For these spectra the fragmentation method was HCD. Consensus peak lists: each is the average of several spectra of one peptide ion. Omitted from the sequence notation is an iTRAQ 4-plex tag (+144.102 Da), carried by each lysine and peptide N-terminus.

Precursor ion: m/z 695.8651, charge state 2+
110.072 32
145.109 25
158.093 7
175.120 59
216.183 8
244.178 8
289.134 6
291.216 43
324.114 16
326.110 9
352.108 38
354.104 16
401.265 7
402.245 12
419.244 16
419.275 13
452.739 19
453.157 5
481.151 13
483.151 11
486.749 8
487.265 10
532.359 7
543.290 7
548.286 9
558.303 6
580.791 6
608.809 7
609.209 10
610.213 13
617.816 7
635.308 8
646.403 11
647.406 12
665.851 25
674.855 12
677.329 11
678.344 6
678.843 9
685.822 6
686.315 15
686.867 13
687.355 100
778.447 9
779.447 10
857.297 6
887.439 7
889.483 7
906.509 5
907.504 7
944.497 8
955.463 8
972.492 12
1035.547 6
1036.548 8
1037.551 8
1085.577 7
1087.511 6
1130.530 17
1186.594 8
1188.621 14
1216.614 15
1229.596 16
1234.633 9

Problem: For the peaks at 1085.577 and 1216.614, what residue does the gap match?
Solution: Subtraction gives 131.037, which matches the residue mass of methionine (M) (131.040).

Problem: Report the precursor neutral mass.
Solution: M = (m/z − 1.00728) × 2 = 1389.716 Da.

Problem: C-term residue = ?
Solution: R (arginine).

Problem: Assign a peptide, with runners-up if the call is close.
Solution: VNEAREELMR [0.99]

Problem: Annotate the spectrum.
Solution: 145.109 [intact tag]; 158.093 [y1-17]; 175.120 [y1]; 216.183 [a1]; 244.178 [b1]; 289.134 [y2-17]; 419.244 [y3]; 452.739 [y7^2]; 486.749 [b7^2]; 487.265 [b3]; 543.290 [b8^2]; 548.286 [y4]; 558.303 [b4]; 608.809 [b9^2]; 677.329 [y5]; 678.344 [y5 13C]; 686.867 [precursor-18^2]; 687.355 [precursor-17^2]; 887.439 [y7-17]; 944.497 [a7]; 955.463 [b7-17]; 972.492 [b7]; 1085.577 [b8]; 1130.530 [y9-17]; 1188.621 [a9]; 1216.614 [b9]